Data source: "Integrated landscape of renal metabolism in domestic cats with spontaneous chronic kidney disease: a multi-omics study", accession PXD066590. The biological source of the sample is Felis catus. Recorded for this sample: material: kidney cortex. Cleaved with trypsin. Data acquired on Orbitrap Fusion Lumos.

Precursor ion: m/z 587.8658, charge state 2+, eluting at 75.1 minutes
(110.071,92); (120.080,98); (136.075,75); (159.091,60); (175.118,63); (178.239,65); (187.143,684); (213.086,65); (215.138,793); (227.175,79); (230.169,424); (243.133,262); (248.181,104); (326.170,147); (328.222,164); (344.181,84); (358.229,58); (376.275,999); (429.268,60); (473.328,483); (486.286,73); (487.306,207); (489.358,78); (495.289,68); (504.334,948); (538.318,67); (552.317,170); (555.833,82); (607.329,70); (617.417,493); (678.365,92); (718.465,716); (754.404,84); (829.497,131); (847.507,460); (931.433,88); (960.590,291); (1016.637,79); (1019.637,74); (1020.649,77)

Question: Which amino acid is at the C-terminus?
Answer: K, that is, lysine.

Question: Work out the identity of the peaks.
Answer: y1 +K[+229.1629] 376.275, y2 +Q 504.334, y3 +L 617.417, y4 +T 718.465, y5 +E 847.507, y6 +L 960.590, b2 +TL 215.138, b3 +L 328.222, y2-NH3 487.306, y5-H2O 829.497, a2 187.143, LL internal 227.175, LE internal 243.133, LET-H2O internal 326.170, LET internal 344.181, tag ion 230.169

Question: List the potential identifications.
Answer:
#1 TLLETLQK[+229.1629] - 99%

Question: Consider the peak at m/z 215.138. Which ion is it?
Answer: Peak m/z 215.138 -> b2: the first 2 residues (TL), charge 1+.

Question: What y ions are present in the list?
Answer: y1, y2, y3, y4, y5 and y6.